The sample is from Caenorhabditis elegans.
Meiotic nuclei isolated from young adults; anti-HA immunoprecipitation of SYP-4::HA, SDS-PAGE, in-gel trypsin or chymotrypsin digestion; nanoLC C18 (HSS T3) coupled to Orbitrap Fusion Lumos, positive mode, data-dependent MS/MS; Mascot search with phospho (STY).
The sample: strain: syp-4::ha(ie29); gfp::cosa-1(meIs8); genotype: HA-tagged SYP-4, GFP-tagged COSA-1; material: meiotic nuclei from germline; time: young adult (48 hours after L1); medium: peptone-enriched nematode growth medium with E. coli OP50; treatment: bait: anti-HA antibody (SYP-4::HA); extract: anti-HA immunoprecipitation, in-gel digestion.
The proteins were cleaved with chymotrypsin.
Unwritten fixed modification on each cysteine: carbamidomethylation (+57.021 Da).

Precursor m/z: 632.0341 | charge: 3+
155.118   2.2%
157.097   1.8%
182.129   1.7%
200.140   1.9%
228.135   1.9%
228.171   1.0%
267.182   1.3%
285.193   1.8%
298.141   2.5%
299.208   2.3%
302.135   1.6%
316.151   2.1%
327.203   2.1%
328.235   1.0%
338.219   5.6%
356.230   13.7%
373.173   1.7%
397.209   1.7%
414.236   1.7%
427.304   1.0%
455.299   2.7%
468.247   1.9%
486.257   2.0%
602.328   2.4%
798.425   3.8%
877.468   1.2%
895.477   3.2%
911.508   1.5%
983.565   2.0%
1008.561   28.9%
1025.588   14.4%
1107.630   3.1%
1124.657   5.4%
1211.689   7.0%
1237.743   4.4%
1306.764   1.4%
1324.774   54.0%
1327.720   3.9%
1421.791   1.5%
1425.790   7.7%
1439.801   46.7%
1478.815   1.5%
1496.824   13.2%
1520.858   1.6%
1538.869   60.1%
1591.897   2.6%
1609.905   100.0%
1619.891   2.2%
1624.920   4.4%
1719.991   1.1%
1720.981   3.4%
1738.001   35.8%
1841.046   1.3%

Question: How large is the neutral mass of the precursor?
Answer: Subtract 1.00728 from the m/z and multiply the result by 3: 1893.080 Da.

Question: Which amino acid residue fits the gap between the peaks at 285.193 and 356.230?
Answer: That is a gap of 71.037, so it matches alanine (A) (residue mass 71.037).

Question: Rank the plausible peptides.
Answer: GVKAVDSLVPIGRGQREL (prob. 99%)

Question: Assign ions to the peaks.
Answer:
ion	m/z
b2	157.097
internal KA	200.140
internal VK	228.171
b3-H2O	267.182
b3	285.193
internal DSL-H2O	298.141
internal VKA	299.208
internal VDS	302.135
internal DSL	316.151
a4	328.235
b4-H2O	338.219
b4	356.230
internal AVDS	373.173
internal KAVD	414.236
a5	427.304
b5	455.299
y5	602.328
y7-NH3	798.425
y8-NH3	911.508
y9-NH3	1008.561
y9	1025.588
y10-NH3	1107.630
y10	1124.657
y11	1237.743
y12-H2O	1306.764
y12	1324.774
y13-H2O	1421.791
y13	1439.801
y14-H2O	1520.858
y14	1538.869
y15-H2O	1591.897
y15	1609.905
y16-H2O	1719.991
y16-NH3	1720.981
y16	1738.001

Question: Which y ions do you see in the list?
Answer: y5, y9, y10, y11, y12, y13, y14, y15 and y16.

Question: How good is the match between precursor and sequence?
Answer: The m/z should be 632.0338 in theory, so the error is +0.5 ppm.

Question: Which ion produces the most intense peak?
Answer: The ion at m/z 1609.905 is y15, corresponding to the last 15 residues (AVDSLVPIGRGQREL), charge 1+.